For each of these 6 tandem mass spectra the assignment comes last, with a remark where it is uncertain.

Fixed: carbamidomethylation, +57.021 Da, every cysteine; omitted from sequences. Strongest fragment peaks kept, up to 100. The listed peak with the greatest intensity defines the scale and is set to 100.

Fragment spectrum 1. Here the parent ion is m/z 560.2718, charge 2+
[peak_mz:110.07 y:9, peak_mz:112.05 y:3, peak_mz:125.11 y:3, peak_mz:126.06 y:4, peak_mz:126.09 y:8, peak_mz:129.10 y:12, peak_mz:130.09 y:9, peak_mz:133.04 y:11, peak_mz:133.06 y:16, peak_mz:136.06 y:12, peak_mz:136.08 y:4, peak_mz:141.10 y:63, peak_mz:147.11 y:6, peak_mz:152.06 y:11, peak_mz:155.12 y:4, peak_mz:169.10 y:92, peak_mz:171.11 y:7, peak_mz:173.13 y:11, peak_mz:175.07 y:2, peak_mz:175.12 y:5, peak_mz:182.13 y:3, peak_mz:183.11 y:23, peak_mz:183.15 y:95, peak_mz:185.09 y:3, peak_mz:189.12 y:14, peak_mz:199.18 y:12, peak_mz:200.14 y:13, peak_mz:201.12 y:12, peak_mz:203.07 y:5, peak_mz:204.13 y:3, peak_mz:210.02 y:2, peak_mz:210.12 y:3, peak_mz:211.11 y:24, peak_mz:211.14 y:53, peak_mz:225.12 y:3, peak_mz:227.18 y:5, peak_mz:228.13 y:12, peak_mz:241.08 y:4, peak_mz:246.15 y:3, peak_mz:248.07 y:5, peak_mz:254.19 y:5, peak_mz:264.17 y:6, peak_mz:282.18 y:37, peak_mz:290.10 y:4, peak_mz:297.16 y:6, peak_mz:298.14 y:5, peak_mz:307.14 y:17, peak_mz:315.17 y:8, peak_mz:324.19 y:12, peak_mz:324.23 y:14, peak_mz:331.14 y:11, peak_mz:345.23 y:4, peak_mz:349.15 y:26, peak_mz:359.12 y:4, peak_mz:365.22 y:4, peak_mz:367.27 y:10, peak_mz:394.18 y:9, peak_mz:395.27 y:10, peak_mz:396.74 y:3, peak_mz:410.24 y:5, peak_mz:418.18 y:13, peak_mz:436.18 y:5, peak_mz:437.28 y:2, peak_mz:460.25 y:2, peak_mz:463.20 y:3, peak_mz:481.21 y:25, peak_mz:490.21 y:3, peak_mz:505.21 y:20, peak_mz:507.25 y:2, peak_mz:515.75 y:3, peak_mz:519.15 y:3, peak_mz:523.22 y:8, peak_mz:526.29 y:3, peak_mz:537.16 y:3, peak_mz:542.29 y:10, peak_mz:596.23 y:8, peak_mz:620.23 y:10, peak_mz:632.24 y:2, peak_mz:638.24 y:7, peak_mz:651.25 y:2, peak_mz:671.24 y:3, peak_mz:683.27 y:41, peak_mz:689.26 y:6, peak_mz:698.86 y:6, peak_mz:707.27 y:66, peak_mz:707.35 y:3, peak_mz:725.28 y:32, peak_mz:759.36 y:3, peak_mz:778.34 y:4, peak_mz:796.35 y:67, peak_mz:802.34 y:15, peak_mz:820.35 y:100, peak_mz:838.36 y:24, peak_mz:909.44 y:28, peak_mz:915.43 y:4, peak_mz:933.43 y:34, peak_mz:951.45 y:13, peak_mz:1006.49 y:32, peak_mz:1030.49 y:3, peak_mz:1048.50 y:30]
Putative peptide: unknown

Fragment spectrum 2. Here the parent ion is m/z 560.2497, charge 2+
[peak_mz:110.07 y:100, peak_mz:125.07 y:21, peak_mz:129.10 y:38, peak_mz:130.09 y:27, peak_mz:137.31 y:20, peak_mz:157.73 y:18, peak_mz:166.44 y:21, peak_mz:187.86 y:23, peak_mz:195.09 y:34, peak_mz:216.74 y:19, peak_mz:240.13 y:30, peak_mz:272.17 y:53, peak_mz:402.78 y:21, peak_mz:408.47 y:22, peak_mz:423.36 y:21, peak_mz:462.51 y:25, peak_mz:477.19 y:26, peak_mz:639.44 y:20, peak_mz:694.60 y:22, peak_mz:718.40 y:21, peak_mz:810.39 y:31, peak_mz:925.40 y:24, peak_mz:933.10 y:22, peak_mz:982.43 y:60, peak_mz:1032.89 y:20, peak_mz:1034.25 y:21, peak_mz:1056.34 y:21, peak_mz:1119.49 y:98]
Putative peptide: HGSGLGHSSSHG
Confidence in the match: 60%
Ion assignments: 110.07 -> immonium H, 1119.49 -> prec, 982.43 -> y11, 195.09 -> b2, 925.40 -> y10

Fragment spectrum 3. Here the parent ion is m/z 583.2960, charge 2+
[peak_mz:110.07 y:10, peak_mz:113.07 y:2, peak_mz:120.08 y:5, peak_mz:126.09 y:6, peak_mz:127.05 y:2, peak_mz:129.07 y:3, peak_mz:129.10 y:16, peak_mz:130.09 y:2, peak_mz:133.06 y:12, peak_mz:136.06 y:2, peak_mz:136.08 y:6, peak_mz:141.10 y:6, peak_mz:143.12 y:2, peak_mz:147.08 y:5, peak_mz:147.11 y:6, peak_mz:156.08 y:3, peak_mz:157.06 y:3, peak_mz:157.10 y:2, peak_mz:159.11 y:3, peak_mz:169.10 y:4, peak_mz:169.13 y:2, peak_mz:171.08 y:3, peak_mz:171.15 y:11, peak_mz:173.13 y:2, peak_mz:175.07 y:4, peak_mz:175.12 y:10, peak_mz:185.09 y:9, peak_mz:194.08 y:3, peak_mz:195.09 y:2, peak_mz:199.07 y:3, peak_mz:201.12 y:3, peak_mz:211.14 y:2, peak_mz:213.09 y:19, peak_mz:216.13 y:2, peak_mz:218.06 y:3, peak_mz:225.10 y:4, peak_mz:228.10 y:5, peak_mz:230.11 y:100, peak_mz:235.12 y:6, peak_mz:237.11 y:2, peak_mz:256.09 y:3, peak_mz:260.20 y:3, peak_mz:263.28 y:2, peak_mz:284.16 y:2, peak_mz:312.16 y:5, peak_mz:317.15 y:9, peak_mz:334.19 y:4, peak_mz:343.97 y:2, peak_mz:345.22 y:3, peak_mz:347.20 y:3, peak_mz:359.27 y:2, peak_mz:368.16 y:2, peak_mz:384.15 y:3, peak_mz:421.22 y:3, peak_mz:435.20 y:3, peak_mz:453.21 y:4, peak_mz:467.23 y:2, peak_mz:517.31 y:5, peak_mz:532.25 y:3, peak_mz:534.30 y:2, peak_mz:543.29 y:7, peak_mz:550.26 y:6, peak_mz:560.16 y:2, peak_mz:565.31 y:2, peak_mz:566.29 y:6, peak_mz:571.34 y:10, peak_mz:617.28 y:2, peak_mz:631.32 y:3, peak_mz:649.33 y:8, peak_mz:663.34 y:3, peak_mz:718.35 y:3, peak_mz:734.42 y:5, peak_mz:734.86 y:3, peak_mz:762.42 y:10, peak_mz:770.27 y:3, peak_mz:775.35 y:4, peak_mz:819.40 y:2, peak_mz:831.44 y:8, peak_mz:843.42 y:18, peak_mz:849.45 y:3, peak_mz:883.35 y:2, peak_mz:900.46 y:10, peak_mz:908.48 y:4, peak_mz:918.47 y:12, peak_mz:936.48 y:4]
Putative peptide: VPHSLDLSSPN
Confidence in the match: 99%
Modified residues: none
Explained intensity: 54%
Ion assignments: 230.11 -> y2, 213.09 -> y2-17, 133.06 -> y1, 918.47 -> b9-18, 762.42 -> b7, 110.07 -> immonium H, 185.09 -> int SP, 317.15 -> y3, 649.33 -> b6, 831.44 -> b8-18, 235.12 -> int PH, 550.26 -> int PHSLD, 734.42 -> a7, 147.08 -> int SS-28, 175.07 -> int SS, 453.21 -> int HSLD, 225.10 -> int HS, 334.19 -> b3, 936.48 -> b9, 908.48 -> a9, 421.22 -> b4, 201.12 -> int SL, 663.34 -> int PHSLDL, 849.45 -> b8, 157.06 -> int SS-18, 631.32 -> b6-18, 169.13 -> a2, 534.30 -> b5, 173.13 -> int SL-28, 157.10 -> int SP-28

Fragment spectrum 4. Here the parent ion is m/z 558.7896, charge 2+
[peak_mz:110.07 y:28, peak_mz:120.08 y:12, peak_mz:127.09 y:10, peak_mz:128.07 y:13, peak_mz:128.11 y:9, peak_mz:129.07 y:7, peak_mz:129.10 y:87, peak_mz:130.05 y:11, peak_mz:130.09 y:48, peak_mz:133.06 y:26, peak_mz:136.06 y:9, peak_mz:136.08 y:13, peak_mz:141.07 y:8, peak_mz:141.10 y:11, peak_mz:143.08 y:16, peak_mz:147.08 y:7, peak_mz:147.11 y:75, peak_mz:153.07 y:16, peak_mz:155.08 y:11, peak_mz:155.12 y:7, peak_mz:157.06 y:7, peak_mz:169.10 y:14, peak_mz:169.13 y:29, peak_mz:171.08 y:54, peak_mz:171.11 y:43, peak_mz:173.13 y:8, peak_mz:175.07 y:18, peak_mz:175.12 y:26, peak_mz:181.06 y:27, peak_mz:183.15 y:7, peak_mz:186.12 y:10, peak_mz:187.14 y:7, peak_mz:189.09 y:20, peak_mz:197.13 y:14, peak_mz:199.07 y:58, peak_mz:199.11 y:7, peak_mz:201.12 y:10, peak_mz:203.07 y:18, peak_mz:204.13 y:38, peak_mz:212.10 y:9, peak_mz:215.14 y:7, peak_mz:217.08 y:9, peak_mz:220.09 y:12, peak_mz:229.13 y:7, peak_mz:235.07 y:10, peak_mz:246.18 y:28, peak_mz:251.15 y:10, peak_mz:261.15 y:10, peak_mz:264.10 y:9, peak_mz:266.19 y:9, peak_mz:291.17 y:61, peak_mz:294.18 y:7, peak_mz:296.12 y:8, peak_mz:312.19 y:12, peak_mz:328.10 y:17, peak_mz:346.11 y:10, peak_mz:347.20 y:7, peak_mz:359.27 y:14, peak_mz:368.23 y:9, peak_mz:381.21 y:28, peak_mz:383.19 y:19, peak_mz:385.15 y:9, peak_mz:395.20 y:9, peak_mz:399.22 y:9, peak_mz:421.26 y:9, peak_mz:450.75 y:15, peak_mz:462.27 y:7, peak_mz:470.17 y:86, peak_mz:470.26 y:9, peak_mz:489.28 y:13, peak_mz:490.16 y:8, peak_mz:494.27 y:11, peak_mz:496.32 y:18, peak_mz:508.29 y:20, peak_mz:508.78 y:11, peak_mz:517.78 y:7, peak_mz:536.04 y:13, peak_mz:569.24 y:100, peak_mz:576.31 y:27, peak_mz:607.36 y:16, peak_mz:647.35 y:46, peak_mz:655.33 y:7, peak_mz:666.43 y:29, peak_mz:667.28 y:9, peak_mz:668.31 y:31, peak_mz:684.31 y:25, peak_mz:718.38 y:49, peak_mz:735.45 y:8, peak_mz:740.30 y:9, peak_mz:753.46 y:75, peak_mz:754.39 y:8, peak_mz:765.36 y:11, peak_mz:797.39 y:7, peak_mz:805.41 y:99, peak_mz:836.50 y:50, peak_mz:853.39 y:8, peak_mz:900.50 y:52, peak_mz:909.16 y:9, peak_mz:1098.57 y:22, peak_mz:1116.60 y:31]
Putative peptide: (+42.01)-SSM(+15.99)SGLHLVK
Confidence in the match: 90%
Modified residues: acetylation on the N-terminus and oxidation on M3
Explained intensity: 33%
Ion assignments: 129.10 -> y1-18, 147.11 -> y1, 753.46 -> y7, 199.07 -> b2-18, 900.50 -> y8, 836.50 -> y8-64, 130.09 -> y1-17, 666.43 -> y6, 246.18 -> y2, 110.07 -> immonium H, 189.09 -> a2, 496.32 -> y4, 450.75 -> y8^2, 359.27 -> y3, 130.05 -> b1, 494.27 -> y9^2, 346.11 -> b3-18, 740.30 -> b7-18, 217.08 -> b2, 421.26 -> int GLHL, 395.20 -> int SGLH, 368.23 -> y7-18^2, 490.16 -> b5-18, 735.45 -> y7-18, 853.39 -> b8-18, 462.27 -> y9-64^2

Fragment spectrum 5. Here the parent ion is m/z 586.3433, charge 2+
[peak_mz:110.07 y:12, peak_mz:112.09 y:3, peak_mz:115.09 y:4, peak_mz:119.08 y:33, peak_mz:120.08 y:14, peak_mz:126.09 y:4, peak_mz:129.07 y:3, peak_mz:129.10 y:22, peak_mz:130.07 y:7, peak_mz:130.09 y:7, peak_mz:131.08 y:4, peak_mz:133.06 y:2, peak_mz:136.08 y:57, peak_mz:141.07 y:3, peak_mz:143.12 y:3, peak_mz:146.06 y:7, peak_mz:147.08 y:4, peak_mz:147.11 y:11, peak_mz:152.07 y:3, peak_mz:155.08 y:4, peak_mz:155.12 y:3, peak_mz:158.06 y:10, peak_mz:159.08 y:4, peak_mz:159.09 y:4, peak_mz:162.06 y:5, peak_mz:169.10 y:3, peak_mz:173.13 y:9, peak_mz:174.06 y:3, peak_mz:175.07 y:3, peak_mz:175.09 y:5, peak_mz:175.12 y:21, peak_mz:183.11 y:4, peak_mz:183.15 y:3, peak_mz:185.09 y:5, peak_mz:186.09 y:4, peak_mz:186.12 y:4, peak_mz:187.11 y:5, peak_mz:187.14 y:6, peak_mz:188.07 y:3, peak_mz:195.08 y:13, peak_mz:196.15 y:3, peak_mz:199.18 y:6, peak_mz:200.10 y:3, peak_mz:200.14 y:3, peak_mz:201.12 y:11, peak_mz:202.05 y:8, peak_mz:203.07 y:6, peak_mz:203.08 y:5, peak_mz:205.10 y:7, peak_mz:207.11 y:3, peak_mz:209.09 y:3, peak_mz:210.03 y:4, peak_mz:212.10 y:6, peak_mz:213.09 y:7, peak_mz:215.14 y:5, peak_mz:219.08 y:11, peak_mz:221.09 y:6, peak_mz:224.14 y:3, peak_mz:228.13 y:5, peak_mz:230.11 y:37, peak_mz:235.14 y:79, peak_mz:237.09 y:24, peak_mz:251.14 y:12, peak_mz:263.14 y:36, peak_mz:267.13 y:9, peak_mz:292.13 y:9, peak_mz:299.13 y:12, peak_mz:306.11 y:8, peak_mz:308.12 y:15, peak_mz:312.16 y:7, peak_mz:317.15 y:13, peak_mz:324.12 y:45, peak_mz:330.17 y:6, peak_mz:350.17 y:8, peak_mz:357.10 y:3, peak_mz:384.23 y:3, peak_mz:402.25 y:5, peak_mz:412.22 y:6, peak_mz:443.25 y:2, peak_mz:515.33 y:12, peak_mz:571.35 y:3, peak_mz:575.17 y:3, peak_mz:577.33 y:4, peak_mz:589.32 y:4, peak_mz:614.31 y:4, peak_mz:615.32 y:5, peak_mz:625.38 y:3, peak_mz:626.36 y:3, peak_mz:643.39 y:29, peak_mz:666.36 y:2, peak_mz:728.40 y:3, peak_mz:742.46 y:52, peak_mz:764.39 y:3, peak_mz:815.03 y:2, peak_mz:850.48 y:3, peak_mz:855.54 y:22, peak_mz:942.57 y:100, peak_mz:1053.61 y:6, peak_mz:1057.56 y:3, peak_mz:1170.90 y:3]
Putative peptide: TQSIVQLVQR
Confidence in the match: 99%
Modified residues: none
Explained intensity: 32%
Ion assignments: 942.57 -> y8, 742.46 -> y6, 230.11 -> b2, 643.39 -> y5, 855.54 -> y7, 175.12 -> y1, 317.15 -> b3, 299.13 -> b3-18, 515.33 -> y4, 213.09 -> b2-17, 412.22 -> b4-18, 1053.61 -> y9-17, 212.10 -> b2-18, 402.25 -> y3, 577.33 -> prec-18^2, 626.36 -> y5-17, 112.09 -> immonium R-17

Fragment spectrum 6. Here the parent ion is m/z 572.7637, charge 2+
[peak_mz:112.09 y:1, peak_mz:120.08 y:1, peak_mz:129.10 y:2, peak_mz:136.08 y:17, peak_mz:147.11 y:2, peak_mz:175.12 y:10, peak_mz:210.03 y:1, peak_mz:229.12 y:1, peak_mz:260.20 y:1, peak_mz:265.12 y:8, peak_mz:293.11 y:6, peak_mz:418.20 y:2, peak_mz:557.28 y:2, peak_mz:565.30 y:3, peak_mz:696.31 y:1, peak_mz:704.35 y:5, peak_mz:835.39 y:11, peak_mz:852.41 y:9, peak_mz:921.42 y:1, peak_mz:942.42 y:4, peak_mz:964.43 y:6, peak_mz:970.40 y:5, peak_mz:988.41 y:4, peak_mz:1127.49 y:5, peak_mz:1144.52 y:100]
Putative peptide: YEMFRNER
Confidence in the match: 55%
Ion assignments: 1144.52 -> prec, 136.08 -> immonium Y, 835.39 -> y6-17, 175.12 -> y1, 852.41 -> y6, 265.12 -> a2, 293.11 -> b2, 964.43 -> y7-17, 970.40 -> b7, 704.35 -> y5-17, 942.42 -> a7, 418.20 -> y3, 557.28 -> y4-17, 112.09 -> immonium R-17, 120.08 -> immonium F

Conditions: Sample origin: Homo sapiens. The digesting enzyme was trypsin. Instrument of acquisition: Orbitrap Exploris 480. Where isotope peaks gave a fragment's charge, it was converted to its singly charged m/z.